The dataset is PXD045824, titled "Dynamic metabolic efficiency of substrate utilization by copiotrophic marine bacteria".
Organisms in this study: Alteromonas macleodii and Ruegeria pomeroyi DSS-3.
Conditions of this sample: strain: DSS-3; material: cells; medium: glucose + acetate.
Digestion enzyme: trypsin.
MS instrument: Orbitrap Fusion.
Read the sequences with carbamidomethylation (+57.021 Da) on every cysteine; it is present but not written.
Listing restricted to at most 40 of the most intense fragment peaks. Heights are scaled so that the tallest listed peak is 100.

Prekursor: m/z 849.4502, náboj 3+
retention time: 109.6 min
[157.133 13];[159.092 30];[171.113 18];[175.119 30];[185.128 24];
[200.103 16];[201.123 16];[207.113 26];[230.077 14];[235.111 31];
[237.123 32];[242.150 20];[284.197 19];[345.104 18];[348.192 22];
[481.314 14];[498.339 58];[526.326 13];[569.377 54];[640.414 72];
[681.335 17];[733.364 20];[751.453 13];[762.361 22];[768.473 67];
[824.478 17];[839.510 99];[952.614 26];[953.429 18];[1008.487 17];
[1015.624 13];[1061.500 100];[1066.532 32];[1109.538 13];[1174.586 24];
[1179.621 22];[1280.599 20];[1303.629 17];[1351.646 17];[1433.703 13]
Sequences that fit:
1. IGAMVTQHDIIDNDALAQAAPILR (very likely)
Mods: none
Elemental formula: C110H184N32O35S
Theoretical neutral mass: 2545.3323 Da
Precursor mass error: -1.4 ppm
Explained intensity: 55%
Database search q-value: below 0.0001
Protein: Carbon monoxide dehydrogenase, medium subunit (coxM, Q5LQT7)
Taxon: Ruegeria pomeroyi
Observed mass: 2545.329 Da
Peaks accounted for: y8 (839.510); y6 (640.414); y7 (768.473); y4 (498.339); y5 (569.377); b10 (1066.532); y1 (175.119); int AL (185.128); b14 2+ (762.361); b11 (1179.621); b3 (242.150); b2 (171.113); int DND (345.104); int AQ (200.103); int VT (201.123); int DN (230.077); y4-NH3 (481.314); y7-NH3 (751.453); int AL-CO (157.133)